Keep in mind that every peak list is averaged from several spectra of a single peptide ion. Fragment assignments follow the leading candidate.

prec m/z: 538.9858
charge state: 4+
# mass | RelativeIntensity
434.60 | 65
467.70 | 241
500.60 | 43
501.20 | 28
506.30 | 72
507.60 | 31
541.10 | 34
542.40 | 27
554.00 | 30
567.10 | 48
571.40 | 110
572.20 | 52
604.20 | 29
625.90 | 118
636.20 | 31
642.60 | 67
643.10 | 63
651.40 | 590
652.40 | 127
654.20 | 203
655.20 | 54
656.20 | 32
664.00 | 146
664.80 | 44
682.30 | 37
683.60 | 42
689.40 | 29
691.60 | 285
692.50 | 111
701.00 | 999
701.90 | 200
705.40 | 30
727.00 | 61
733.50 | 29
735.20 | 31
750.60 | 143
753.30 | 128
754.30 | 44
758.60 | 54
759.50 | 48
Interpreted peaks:
- 682.30: y5
- 571.40: y9 2+
- 651.40: y10 2+
- 701.00: y11 2+
- 467.70: y11 3+
- 750.60: y12 2+
- 625.90: y15 3+
- 541.10: b4
- 654.20: b5
- 753.30: b6
- 655.20: b5 iso1
- 754.30: b6 iso1
Call: YDM[Oxidation]DLVVC[Carbamidomethyl]GHHQDFWSK
Match confidence: almost certain
Molecular formula: C95H133N25O29S2
Calculated monoisotopic mass: 2151.9142 Da
Bond coverage: 7 of 16
Protein match: Universal stress protein A (uspA, P0AED0)
Protein positions: 102-118
Organism: Escherichia coli
Order not shown by the fragments: Y1-D2, M3-D4, G9-Q12, D13-K17

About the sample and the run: This sample is of Escherichia coli origin. The fragmentation method was CID. MS2 resolution: low (0.5 m/z tolerance).